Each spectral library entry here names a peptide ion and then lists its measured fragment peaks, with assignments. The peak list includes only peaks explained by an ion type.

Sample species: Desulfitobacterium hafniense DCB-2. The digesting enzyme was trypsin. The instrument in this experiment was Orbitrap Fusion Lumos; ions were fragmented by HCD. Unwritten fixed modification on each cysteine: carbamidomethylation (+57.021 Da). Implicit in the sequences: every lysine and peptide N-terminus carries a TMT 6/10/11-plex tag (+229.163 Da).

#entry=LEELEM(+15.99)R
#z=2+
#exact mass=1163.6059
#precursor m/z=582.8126
# MZ | Rel. Int. | Ion
102.055 | 0.026 | imm E
112.087 | 0.019 | imm R-NH3
157.109 | 0.011 | y1-H2O
158.093 | 0.076 | y1-NH3
175.120 | 0.154 | y1
230.171 | 0.185 | intact tag
258.157 | 0.302 | y2-CH4SO
315.261 | 0.056 | a1
322.156 | 0.039 | y2
343.256 | 0.075 | b1
354.168 | 0.014 | internal EEL-H2O
372.178 | 0.019 | internal EEL
387.201 | 0.014 | y3-CH4SO
444.304 | 0.024 | a2
472.299 | 0.130 | b2
500.284 | 0.059 | y4-CH4SO
550.813 | 1.000 | precursor-CH4SO²⁺
573.347 | 0.066 | a3
601.342 | 0.283 | b3
629.327 | 0.045 | y5-CH4SO
686.431 | 0.059 | a4
714.426 | 0.182 | b4
758.370 | 0.060 | y6-CH4SO
815.474 | 0.105 | a5
843.469 | 0.255 | b5
926.504 | 0.030 | b6-CH4SO
//
Posterior probability: 0.98

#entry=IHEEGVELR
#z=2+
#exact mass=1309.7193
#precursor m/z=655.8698
# MZ | Rel. Int. | Ion
110.072 | 0.855 | imm H
175.120 | 0.309 | y1
230.171 | 1.000 | intact tag
288.204 | 0.519 | y2
343.256 | 0.234 | b1
398.214 | 0.150 | b5²⁺
702.381 | 0.253 | y6
738.402 | 0.155 | b4
795.426 | 0.179 | b5
831.424 | 0.416 | y7
968.486 | 0.407 | y8
1023.533 | 0.149 | b7
//
Posterior probability: 0.99